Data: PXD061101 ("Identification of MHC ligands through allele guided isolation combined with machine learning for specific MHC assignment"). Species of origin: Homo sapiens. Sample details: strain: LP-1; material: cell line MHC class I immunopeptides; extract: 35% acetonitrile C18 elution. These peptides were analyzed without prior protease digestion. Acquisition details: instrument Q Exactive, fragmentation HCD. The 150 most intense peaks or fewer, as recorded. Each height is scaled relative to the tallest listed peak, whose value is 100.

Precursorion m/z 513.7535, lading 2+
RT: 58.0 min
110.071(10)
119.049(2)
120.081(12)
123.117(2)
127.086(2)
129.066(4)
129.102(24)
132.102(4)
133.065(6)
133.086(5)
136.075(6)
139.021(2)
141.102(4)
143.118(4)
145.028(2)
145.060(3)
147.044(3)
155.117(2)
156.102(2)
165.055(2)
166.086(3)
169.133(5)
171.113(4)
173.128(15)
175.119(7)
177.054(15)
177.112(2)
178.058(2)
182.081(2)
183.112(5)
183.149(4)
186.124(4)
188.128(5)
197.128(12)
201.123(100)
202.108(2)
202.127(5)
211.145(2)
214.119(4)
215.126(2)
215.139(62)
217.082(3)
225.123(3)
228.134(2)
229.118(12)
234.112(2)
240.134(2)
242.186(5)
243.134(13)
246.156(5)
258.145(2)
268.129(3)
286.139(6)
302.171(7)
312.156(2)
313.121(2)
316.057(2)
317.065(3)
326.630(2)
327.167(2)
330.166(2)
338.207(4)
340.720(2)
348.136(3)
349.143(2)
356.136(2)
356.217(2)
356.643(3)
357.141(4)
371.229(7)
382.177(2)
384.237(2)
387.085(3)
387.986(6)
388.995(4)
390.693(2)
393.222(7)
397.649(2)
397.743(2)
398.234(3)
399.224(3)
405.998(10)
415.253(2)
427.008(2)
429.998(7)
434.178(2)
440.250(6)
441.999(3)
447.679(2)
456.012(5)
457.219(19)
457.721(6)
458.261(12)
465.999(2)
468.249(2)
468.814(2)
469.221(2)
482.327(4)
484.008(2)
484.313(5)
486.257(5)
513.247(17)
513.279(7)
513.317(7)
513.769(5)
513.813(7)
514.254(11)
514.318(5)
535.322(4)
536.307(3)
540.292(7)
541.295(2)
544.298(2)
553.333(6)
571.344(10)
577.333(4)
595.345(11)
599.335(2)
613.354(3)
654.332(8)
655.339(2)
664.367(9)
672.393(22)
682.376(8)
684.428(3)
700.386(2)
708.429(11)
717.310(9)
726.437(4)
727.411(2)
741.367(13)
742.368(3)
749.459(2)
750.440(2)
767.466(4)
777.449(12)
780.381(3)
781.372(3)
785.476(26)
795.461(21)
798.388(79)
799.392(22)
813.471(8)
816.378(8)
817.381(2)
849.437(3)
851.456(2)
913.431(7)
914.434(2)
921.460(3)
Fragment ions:
ion	m/z
y1	175.119
y2	246.156
y3	393.222
y4	540.292
y5	654.332
y6	741.367
y7	798.388
b2	229.118
b3	286.139
y7-18	780.381
y7-18^2	390.693
b3-18	268.129
a2	201.123
a3	258.145
F immonium	120.081
a2 M+1	202.127
y4 M+1	541.295
y5 M+1	655.339
y6 M+1	742.368
y7 M+1	799.392
Peptide matches:
1. DLGSNFFAR: high
Formula: C46H67N13O14
Calculated monoisotopic mass: 1025.4930 Da
Precursor error: -0.6 ppm
Neutral mass: 1025.492 Da